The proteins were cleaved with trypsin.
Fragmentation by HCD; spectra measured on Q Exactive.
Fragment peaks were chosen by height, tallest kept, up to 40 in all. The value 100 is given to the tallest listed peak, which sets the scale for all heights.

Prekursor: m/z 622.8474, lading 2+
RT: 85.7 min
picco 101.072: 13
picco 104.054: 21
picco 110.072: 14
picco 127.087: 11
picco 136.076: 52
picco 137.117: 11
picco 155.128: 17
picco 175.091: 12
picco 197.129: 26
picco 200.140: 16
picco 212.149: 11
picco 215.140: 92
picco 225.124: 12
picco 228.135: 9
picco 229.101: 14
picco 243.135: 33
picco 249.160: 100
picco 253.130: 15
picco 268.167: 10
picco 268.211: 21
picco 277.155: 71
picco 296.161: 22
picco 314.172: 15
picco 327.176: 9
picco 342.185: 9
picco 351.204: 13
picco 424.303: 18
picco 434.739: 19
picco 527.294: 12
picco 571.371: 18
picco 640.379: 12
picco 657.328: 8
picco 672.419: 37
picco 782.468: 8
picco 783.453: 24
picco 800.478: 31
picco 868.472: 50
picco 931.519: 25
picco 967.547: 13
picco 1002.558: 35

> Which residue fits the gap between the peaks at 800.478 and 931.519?
The gap amounts to 131.041; the matching residue is methionine (M) at residue mass 131.040.

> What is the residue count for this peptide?
It has 11 residues.

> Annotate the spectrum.
101.072 (imm(Q)), 104.054 (imm(M)), 137.117 (y(1)-H2O+), 155.128 (y(1)+), 215.140 (a(2)+), 225.124 (b(2)-H2O+), 243.135 (b(2)+), 268.211 (y(2)+), 296.161 (b(3)-H2O+), 314.172 (b(3)+), 424.303 (y(4)+), 571.371 (y(5)+), 672.419 (y(6)+), 782.468 (y(7)-H2O+), 783.453 (y(7)-NH3+), 800.478 (y(7)+), 931.519 (y(8)+), 1002.558 (y(9)+)

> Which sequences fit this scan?
ELAMQTFGVLK(+8)
Conf.: secure, 99%

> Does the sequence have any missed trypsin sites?
No missed sites.